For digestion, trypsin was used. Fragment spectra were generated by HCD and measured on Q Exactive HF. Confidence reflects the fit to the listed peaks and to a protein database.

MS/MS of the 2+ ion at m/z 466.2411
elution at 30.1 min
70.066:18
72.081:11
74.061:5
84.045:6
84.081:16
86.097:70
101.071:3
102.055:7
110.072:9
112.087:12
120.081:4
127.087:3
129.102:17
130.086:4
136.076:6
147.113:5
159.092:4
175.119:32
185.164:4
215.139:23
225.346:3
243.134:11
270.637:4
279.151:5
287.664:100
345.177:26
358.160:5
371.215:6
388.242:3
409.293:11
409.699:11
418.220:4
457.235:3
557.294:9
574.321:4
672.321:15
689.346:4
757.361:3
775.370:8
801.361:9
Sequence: LEDWGRR (secure)
Elemental formula: C40H62N14O12
Precursor error: +0.5 ppm
Backbone bonds with an ion: 5 of 6
Order taken from the database: G5-R6
Matched peaks:
175.119,y1
388.242,y3
574.321,y4
287.664,y4++
689.346,y5
345.177,y5++
409.699,y6++
243.134,b2
358.160,b3
757.361,b6
371.215,y3-NH3
557.294,y4-NH3
279.151,y4-NH3++
672.321,y5-NH3
801.361,y6-NH3
215.139,a2
457.235,precursor-H2O++
84.045,imm(E-H2O)
86.097,imm(L/I)
102.055,imm(E)
112.087,imm(R-NH3)
159.092,imm(W)